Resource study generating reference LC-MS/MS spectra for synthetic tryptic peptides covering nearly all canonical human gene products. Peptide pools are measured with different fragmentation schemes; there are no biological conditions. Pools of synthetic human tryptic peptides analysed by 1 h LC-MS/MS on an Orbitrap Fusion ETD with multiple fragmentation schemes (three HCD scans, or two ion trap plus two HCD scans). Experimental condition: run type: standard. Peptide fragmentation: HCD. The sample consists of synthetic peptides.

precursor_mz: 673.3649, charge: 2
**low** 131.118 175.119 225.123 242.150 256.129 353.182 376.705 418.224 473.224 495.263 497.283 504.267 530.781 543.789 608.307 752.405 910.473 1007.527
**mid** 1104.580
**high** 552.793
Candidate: LQPPGTPSAPPQR, 99%
Modified residues: none | Chemical formula: C59H96N18O18 | Error: +0.2 ppm | Share of listed intensity explained: 96% | Neutral mass: 1344.715 Da | Order not fixed by the main ion series: L1-Q2, G5-T6, P7-A9, P10-Q12
Assignments:
mz,ion
175.119,y1 +R
497.283,y4 +PPQ
752.405,y7 +PSA
376.705,y7++
910.473,y9 +GT
1007.527,y10 +P
504.267,y10++
1104.580,y11 +P
552.793,y11++
242.150,b2 +LQ
418.224,y8-H2O++
495.263,y10-H2O++
543.789,y11-H2O++
608.307,y12-NH3++
225.123,b2-NH3
256.129,internal PGT
353.182,internal PPGT